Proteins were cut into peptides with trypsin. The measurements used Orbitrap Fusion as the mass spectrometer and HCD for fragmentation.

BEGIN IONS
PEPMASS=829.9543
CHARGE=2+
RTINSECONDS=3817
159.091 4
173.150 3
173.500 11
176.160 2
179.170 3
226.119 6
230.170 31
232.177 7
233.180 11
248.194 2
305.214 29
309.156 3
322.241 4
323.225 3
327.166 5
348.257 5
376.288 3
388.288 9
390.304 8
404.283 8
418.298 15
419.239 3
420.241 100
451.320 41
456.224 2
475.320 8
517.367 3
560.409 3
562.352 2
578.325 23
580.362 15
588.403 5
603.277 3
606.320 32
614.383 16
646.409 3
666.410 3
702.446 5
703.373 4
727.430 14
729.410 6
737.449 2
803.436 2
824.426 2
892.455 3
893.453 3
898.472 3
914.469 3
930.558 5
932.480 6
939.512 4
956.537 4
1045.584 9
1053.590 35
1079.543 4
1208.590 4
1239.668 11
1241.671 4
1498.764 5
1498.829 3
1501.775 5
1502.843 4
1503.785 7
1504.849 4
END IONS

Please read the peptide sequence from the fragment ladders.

Neutral precursor mass: 1657.894 Da, from m/z 829.9543 at charge 2+.

y-ion ladder, read starting at the C-terminus, from H2O plus a proton (19.018):
y1 451.320: +432.302 = K(+304.21)
y2 580.362: +129.042 = E
y3 727.430: +147.068 = F
y5 956.537: +229.107 = a gap, perhaps Q + T
y6 1053.590: +97.053 = P
y7 1239.668: +186.078 = W
Step from the last y ion to MH+: 419.23 = D with the terminal +304.21

b ladder as read from the N-terminus, with a proton (1.007) as the base:
b1 420.241: +419.234 = D with the terminal +304.21
b2 606.320: +186.079 = W
b3 703.373: +97.053 = P
b5 932.480: +229.107 = a gap, perhaps Q + T
b6 1079.543: +147.063 = F
b7 1208.590: +129.047 = E
MH+ - H2O - last b ion: 432.30 = K(+304.21)

What the steps support is [TMTpro]-DWP<gap 229.107>FEK[TMTpro]; they leave the rest open.

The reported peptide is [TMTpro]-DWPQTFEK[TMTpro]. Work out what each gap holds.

229.107 Da is QT, whose residues add up to 229.106.
The whole peptide comes to 1657.896 Da, against 1657.894 measured.

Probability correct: 99%
Explained peaks: 159.091 -> W immonium, 226.119 -> int PQ, 305.214 -> whole tag, 309.156 -> int PQT-H2O, 327.166 -> int PQT, 420.241 -> b1, 451.320 -> y1, 562.352 -> y2-H2O, 578.325 -> a2, 580.362 -> y2, 603.277 -> int PQTFE, 606.320 -> b2, 703.373 -> b3, 727.430 -> y3, 914.469 -> b5-H2O, 932.480 -> b5, 939.512 -> y5-NH3, 956.537 -> y5, 1053.590 -> y6, 1079.543 -> b6, 1208.590 -> b7, 1239.668 -> y7